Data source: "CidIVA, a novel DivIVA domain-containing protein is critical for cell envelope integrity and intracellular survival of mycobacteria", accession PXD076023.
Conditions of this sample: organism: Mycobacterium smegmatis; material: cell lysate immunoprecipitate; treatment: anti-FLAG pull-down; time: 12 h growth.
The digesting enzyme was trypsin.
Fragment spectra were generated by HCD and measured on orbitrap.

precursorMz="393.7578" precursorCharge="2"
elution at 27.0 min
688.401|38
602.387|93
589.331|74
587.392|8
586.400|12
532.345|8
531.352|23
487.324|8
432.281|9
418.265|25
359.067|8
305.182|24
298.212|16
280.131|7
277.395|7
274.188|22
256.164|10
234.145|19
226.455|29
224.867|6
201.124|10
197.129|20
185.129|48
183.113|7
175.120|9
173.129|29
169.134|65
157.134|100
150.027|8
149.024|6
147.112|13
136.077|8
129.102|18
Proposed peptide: ALALLASK
How sure: 99%
Elemental formula: C36H67N9O10; Calculated mass: 785.5011 Da; Mass error: -0.1 ppm; Share of listed intensity explained: 51%; Cleavages seen: 6 of 7; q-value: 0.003; Residues the ladder does not order: A1-L2
Peak annotations:
688.401|38 "n/a"
602.387|93 "y6"
589.331|74 "n/a"
587.392|8 "n/a"
586.400|12 "n/a"
532.345|8 "n/a"
531.352|23 "y5"
487.324|8 "n/a"
432.281|9 "n/a"
418.265|25 "y4"
359.067|8 "n/a"
305.182|24 "y3"
298.212|16 "int(LAL)"
280.131|7 "n/a"
277.395|7 "n/a"
274.188|22 "n/a"
256.164|10 "b3"
234.145|19 "y2"
226.455|29 "n/a"
224.867|6 "n/a"
201.124|10 "y4-NH3(2+)"
197.129|20 "n/a"
185.129|48 "b2"
183.113|7 "n/a"
175.120|9 "n/a"
173.129|29 "n/a"
169.134|65 "n/a"
157.134|100 "a2"
150.027|8 "n/a"
149.024|6 "n/a"
147.112|13 "y1"
136.077|8 "n/a"
129.102|18 "y1-H2O"